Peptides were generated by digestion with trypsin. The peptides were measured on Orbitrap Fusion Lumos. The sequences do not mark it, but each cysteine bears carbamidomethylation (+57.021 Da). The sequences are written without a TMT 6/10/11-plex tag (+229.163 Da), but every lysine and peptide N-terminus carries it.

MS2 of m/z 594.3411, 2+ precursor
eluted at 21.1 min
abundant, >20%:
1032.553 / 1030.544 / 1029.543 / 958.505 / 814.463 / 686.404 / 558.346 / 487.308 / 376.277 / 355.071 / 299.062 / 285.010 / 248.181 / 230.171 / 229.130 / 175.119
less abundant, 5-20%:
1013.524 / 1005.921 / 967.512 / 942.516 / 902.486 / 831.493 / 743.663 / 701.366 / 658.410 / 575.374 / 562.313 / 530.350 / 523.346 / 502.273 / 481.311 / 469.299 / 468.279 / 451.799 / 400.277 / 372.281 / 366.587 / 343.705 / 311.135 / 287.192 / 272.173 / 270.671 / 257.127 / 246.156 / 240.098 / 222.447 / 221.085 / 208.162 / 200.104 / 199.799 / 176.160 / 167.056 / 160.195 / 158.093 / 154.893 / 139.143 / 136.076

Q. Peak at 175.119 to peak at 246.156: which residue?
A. Difference 71.037, in line with alanine (A) (residue mass 71.037).

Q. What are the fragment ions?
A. 158.093 is y1-NH3, 175.119 is y1, 229.130 is y2-NH3, 230.171 is tag ion, 246.156 is y2, 287.192 is b1, 372.281 is a2, 400.277 is b2, 469.299 is b3-H2O, 487.308 is b3, 502.273 is y4, 530.350 is a4, 558.346 is b4, 658.410 is a5, 686.404 is b5, 701.366 is y6, 814.463 is b6, 942.516 is b7

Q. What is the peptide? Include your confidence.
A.
* GLSAQQQAR (prob. 0.99)

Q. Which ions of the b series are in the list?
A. b1, b2, b3, b4, b5, b6 and b7.

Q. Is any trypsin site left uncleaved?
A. No missed sites.

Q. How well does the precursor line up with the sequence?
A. The calculated value is m/z 594.3383, and the resulting error is +4.6 ppm.

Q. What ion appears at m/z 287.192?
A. The peak at m/z 287.192 is the ion b1, which here means the first residue (G), charge 1+.